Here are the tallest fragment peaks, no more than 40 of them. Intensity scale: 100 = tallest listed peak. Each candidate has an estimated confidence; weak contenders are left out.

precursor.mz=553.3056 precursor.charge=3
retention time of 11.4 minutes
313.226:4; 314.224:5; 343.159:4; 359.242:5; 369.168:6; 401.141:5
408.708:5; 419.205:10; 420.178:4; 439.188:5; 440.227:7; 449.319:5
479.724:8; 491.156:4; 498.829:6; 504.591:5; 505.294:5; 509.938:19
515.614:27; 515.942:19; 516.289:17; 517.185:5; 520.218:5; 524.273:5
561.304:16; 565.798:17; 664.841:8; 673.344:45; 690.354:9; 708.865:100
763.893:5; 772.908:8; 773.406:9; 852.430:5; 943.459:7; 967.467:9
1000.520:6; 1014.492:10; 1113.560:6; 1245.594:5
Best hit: LKASQVATGIRDNER
ID confidence: 90%
Modified residues: none
Chemical formula: C68H120N24O24
Theoretical neutral mass: 1656.8907 Da
Mass error: +2.6 ppm
Bonds covered: 4 of 14
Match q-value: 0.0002
Order not fixed by the main ion series: S4-Q5, V6-R15
Peak labels: 313.226 [b3], 565.798 [y10^2+], 664.841 [y12-17^2+], 673.344 [y12^2+], 708.865 [y13^2+], 763.893 [y14-18^2+], 772.908 [y14^2+], 773.406 [y14^2+ isotope], 943.459 [y8-17], 1014.492 [y9-17], 1113.560 [y10-17]

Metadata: The sample was obtained from Ovis aries. For digestion, trypsin was used. The mass spectrometer used for acquisition was timsTOF Pro.